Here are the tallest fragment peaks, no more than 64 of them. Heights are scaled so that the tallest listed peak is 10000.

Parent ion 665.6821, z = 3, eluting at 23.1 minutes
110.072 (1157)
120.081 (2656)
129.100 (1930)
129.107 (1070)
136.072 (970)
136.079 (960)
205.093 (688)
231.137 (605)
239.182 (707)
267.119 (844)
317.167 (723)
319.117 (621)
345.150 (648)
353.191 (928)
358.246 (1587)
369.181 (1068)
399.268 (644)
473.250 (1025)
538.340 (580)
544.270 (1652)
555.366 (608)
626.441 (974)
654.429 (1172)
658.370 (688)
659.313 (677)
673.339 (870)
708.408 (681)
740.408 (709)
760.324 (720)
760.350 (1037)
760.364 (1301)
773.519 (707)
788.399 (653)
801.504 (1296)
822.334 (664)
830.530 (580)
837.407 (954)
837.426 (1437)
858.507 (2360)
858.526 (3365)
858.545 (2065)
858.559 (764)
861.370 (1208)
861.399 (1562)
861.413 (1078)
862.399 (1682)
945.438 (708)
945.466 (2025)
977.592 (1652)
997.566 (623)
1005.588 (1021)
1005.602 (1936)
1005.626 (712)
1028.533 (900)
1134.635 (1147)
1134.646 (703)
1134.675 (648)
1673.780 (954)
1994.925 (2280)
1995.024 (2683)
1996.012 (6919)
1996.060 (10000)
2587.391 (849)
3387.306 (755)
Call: IIRTAVFGFETSEAKGPDG
Chance of being right: 0.99
Modifications: none
Molecular formula: C89H139N23O29
Mass error: +6.8 ppm
Backbone bonds with an ion: 10 of 18
Source protein: Major vault protein (MVP, Q14764)
Protein positions: 598-616
Organism: Homo sapiens
Order not shown by the fragments: I1-A5, S12-E13, G16-G19
Interpreted peaks: y4 345.150 | y5 473.250 | y6 544.270 | y8 760.350 | y9 861.399 | b5 555.366 | b6 654.429 | b7 801.504 | b8 858.526 | b9 1005.588 | b10 1134.635 | b5-NH3 538.340 | a6 626.441 | a7 773.519 | a8 830.530 | a9 977.592 | precursor 1995.024 | imm. F 120.081 | y9 isotope 862.399

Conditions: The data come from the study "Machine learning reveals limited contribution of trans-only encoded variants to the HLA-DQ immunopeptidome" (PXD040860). The sample analysed here came from Homo sapiens. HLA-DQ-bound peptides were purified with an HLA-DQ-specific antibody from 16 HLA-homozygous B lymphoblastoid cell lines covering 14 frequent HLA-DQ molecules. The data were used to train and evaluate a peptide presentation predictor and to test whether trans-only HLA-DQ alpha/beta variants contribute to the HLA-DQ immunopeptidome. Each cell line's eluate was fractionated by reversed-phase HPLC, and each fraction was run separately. Recorded for this sample: run type: fraction series; strain: IHW09100; material: HLA-homozygous B lymphoblastoid cells; medium: RPMI with 15% fetal bovine serum and sodium pyruvate; extract: HLA-DQ-bound peptides (SPVL3 antibody affinity eluate); fraction: RP-HPLC fraction 22. These peptides were analyzed without prior protease digestion. MS instrument: TripleTOF 5600.